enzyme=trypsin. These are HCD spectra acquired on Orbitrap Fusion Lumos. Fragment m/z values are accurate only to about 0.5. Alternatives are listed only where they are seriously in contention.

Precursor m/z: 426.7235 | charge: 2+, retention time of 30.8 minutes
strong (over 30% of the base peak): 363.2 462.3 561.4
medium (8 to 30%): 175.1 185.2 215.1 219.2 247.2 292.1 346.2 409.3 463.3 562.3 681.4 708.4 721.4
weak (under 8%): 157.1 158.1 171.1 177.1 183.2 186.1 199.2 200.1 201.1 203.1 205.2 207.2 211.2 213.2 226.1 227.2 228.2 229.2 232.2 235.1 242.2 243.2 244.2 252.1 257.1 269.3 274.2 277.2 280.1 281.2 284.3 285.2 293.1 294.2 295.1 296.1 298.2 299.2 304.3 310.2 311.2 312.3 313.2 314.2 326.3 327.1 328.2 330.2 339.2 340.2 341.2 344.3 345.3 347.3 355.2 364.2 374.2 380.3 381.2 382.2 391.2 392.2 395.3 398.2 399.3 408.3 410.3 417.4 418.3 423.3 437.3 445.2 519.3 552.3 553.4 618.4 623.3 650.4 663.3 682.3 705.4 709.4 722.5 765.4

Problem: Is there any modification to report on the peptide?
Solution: No.

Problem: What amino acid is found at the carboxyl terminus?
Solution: Arginine (R).

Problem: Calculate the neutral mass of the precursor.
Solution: Multiplying (m/z − 1.00728) by 2 gives a neutral mass of 851.432 Da.

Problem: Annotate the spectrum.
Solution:
ion	m/z
y1	175.1
y2	232.2
y3	363.2
y4	462.3
y5	561.4
y6	708.4
y7	765.4
b3	292.1
b4	391.2
y2-NH3	215.1
y3-NH3	346.2
b3-H2O	274.2
y3 13C	364.2
y4 13C	463.3
y5 13C	562.3
y6 13C	709.4

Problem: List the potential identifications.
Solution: SGFVVMGR, very strong, 99%

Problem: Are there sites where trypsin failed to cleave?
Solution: Count: 0.

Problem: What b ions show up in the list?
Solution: b3 and b4.